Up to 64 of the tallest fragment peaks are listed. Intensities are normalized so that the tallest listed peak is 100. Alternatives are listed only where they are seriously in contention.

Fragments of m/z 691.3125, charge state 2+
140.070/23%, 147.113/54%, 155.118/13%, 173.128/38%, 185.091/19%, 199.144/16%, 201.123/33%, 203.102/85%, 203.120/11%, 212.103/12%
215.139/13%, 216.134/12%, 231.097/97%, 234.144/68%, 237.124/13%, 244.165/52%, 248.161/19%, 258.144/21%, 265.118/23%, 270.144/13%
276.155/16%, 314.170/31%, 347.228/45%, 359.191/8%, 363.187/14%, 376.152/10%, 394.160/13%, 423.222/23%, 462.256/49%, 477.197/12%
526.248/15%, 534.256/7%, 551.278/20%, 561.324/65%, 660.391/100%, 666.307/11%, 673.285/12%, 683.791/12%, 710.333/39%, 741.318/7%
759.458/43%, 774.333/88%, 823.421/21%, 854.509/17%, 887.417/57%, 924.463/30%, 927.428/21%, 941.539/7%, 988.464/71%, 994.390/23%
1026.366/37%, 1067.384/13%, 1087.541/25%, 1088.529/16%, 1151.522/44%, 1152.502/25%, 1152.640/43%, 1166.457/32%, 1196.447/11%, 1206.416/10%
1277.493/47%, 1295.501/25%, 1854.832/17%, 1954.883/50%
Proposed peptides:
  TEYTITM(+15.99)YDTK (0.99)
Elemental formula: C60H92N12O23S
Calculated mass: 1380.6119 Da
Precursor error: -1.0 ppm
Bond coverage: 9 of 10
Source protein: Serine/threonine-protein kinase/endoribonuclease IRE1 (ERN1, O75460)
Taxon: Homo sapiens
Precursor neutral mass: 1380.610 Da
Residues the ladder does not order: T1-E2
Fragment annotation:
| m/z | ion |
|---|---|
| 147.113 | y1 |
| 203.102 | a2 |
| 231.097 | b2 |
| 248.161 | y2 |
| 363.187 | y3 |
| 376.152 | b3-H2O |
| 394.160 | b3 |
| 477.197 | b4-H2O |
| 526.248 | y4 |
| 673.285 | y5 |
| 710.333 | y6-CH4SO |
| 774.333 | y6 |
| 823.421 | y7-CH4SO |
| 887.417 | y7 |
| 924.463 | y8-CH4SO |
| 988.464 | y8 |
| 1151.522 | y9 |

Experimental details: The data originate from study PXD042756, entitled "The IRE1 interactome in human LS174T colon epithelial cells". This one is from Homo sapiens. Conditions of this sample: strain: LS174T; material: colon epithelial cell line. Protease: trypsin. The instrument in this experiment was Q Exactive. Note that fragments of known charge are reported as if singly charged.